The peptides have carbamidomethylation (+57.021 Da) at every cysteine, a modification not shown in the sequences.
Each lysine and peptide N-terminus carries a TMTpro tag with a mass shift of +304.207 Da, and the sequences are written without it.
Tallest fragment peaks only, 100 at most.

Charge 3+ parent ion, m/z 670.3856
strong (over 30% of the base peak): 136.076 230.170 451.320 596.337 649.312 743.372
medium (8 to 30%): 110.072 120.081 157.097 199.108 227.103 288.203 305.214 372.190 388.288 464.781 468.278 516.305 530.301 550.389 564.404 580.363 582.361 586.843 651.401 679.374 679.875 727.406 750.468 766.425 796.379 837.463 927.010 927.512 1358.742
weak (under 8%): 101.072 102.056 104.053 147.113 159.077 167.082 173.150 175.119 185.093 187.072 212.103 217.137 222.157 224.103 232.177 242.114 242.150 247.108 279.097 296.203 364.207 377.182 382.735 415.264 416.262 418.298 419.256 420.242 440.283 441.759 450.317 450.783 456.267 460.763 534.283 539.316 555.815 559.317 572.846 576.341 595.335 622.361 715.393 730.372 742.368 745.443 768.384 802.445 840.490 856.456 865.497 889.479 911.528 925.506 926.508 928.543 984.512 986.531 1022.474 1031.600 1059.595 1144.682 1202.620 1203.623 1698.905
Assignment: DRPAIAMIADAEK, probability 0.99
Calculated monoisotopic mass: 2008.1272 Da
Share of listed intensity explained: 31%
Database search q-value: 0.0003
Measured neutral mass: 2008.135 Da
Assignments: 451.320: y1 | 679.875: b10^2 | 305.214: tag ion | 530.301: b7^2 | 651.401: y3 | 580.363: y2 | 766.425: y4 | 837.463: y5 | 464.781: b6^2 | 1358.742: b10 | 727.406: b4-NH3 | 586.843: b8^2 | 420.242: b1 | 1059.595: b7 | 104.053: Imm-M | 1031.600: a7 | 911.528: b6-NH3 | 102.056: Imm-E | 622.361: b9^2 | 456.267: b6-NH3^2 | 576.341: b2 | 559.317: b2-NH3 | 364.207: b4-NH3^2 | 715.393: b11^2 | 840.490: b5-NH3
Further peaks fit a co-eluting peptide: NDDFPEPSGYMK, 3+, precursor 670.00. Ions: 534.283: b2 | 582.361: y2 | 649.312: b3 | 796.379: b4 | 802.445: y4 | 889.479: y5 | 986.531: y6 | 1022.474: b6

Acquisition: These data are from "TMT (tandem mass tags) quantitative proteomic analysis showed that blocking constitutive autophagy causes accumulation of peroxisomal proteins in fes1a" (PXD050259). The sample comes from Arabidopsis thaliana. Experimental condition: material: seedlings; medium: MS solid medium. Proteins were cut into peptides with trypsin. Instrument = Q Exactive HF; fragmentation = HCD.